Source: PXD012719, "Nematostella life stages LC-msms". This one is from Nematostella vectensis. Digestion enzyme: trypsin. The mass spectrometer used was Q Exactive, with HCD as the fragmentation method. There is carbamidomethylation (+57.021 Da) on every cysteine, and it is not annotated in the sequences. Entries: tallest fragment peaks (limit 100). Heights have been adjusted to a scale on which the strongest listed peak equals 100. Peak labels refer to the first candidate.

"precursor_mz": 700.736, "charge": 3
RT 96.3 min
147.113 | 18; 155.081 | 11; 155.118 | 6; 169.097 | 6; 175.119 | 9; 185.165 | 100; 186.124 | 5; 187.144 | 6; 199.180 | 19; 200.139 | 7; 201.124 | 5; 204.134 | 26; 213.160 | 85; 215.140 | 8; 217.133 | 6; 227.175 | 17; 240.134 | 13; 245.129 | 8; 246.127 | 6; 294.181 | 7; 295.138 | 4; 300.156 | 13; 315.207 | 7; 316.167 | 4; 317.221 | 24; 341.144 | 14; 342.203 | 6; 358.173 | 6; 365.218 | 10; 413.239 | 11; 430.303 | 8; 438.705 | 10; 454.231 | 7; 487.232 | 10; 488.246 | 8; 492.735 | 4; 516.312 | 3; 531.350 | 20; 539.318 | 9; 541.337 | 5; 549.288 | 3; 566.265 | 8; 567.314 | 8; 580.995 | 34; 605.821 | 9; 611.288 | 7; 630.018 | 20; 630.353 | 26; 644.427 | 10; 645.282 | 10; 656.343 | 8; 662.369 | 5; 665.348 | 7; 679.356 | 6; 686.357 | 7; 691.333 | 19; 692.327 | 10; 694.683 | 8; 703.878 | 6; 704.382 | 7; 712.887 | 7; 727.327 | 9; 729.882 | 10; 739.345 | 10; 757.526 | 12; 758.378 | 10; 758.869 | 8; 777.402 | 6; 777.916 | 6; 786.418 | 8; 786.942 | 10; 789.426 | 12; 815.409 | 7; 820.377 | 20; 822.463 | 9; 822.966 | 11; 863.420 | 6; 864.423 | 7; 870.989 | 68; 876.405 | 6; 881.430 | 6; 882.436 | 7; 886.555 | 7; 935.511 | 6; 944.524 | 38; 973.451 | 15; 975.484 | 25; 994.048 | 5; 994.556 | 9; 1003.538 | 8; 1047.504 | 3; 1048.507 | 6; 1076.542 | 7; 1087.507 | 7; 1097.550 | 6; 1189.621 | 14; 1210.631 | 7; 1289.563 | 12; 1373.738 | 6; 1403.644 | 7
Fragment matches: 147.113 y1; 204.134 y2; 317.221 y3; 430.303 y4; 531.350 y5; 644.427 y6; 757.526 y7; 886.555 y8; 1373.738 y12; 786.942 y14^2; 822.463 y15^2; 870.989 y16^2; 580.995 y16^3; 944.524 y17^2; 630.018 y17^3; 994.048 y18^2; 213.160 b2; 186.124 y2-H2O; 935.511 y17-H2O^2; 185.165 a2; 240.134 internal-PAA; 316.167 internal-FPA; 630.353 y17^3 M+1; 822.966 y15^2 M+1; 994.556 y18^2 M+1
Rank 1: IVFPAAKDEDKELITIIGK [0.99]
Mods: none | Theoretical neutral mass: 2099.1878 Da | Explained intensity: 48% | Cleavages seen: 14 of 18 | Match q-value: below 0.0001 | Order not shown by the fragments: A6-K7, D8-K11